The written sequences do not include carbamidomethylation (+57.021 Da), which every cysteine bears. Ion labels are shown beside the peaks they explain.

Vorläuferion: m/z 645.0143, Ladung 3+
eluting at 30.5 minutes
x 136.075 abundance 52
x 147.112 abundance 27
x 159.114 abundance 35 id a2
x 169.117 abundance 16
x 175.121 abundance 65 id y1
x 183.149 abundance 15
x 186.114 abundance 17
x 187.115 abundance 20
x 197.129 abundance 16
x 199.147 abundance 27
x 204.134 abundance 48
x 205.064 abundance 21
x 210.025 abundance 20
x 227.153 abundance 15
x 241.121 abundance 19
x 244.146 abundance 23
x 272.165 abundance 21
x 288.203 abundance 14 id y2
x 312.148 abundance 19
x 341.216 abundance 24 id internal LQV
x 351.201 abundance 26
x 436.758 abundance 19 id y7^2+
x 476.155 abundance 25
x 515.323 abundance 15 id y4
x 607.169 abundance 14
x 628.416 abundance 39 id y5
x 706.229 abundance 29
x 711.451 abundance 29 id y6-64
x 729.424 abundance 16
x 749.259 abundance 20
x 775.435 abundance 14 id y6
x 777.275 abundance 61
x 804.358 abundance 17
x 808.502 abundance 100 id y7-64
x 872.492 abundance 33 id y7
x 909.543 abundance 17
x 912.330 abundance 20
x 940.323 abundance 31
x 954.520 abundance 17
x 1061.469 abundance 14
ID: SVGM[Oxidation]IAGGTGITPM[Oxidation]LQVIR
Confidence: 0.90
PTMs: oxidation on M4 and oxidation on M14 | Chemical formula: C82H145N23O26S2 | Monoisotopic mass: 1932.0173 Da | Precursor mass error: +2.0 ppm | Cleavages seen: 6 of 18 | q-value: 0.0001 | Organism: Mus musculus | Measured neutral mass: 1932.021 Da | Order not shown by the fragments: S1-T12, Q16-V17

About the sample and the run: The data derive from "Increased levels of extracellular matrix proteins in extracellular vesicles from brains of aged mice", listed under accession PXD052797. Sampled organism(s): Mus musculus. Experimental condition: strain: C57BL/6J; material: brain extracellular vesicles. Digestion of the proteins employed trypsin. The spectra were recorded on Q Exactive HF.